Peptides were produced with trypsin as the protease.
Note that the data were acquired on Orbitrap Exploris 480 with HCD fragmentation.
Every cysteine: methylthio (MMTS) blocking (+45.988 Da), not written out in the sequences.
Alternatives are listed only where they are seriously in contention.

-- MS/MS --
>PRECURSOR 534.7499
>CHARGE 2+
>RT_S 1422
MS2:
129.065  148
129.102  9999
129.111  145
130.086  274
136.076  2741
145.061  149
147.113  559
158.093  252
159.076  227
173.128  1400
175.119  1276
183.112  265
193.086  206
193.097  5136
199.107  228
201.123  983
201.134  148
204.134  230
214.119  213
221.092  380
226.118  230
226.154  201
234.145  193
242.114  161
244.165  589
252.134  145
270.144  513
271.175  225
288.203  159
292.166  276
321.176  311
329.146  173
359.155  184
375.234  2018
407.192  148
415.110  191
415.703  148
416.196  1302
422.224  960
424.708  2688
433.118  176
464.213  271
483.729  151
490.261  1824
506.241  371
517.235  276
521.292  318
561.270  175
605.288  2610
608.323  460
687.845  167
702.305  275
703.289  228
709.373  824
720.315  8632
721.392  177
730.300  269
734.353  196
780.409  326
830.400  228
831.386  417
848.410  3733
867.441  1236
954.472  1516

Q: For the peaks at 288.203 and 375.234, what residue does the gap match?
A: Difference 87.031, in line with serine (S) (residue mass 87.032).

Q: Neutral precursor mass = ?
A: A neutral mass of 1067.485 Da follows from (m/z − 1.00728) × 2.

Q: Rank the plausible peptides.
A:
1. GYKDDDSIR (almost certain)

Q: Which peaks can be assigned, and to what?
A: 720.315 y6, 193.097 a2, 848.410 y7, 136.076 imm Y, 424.708 y7^2, 605.288 y5, 375.234 y3, 490.261 y4, 173.128 int(SI-CO), 416.196 y7-NH3^2, 175.119 y1, 201.123 int(SI), 831.386 y7-NH3, 221.092 b2, 506.241 y8^2, 292.166 int(YK), 702.305 y6-H2O, 464.213 b4, 183.112 int(SI-H2O), 158.093 y1-NH3, 703.289 y6-NH3, 830.400 y7-H2O, 271.175 y2-NH3, 359.155 int(KDD), 433.118 int(DDDS), 288.203 y2, 407.192 int(YKD), 415.703 y7-H2O^2

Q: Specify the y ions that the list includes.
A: y1, y2, y3, y4, y5, y6, y7 and y8.